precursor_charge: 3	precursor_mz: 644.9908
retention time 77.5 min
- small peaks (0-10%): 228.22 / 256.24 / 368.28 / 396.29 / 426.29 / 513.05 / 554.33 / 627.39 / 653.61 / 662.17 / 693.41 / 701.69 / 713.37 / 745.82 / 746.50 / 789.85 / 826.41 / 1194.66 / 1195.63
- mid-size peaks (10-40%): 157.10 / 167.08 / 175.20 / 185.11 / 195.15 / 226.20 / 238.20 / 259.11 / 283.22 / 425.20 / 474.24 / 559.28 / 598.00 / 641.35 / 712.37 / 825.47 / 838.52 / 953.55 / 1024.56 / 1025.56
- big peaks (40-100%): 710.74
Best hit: [-17.0265]-QM[+15.9949]PSAPQGLAQLASHIER - 0.99
Mods: cyclisation to pyroglutamate on the N-terminus and oxidation on M2 | Mass error: -0.9 ppm | Share of listed intensity explained: 64% | Cleavages seen: 13 of 17 | Neutral mass: 1931.951 Da
Assignments: 157.10 y1-H2O+; 175.20 y1+; 259.11 b2+; 425.20 b4-H2O+; 426.29 b4-H2O+ isotope; 474.24 y13+++; 513.05 y9++; 554.33 y4+; 559.28 y16+++; 598.00 y11++; 641.35 y5+; 662.17 y12++; 710.74 y13++; 712.37 y6+; 713.37 y6+ isotope; 745.82 y14++; 789.85 y15++; 825.47 y7+; 826.41 y7+ isotope; 953.55 y8+; 1024.56 y9+; 1025.56 y9+ isotope; 1194.66 y11+

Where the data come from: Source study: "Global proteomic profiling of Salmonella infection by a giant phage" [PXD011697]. Taxonomy: Salmonella phage SPN3US. Peptides were generated by digestion with trypsin. Instrument | Orbitrap Fusion Lumos. Fragment m/z values are accurate only to about 0.5.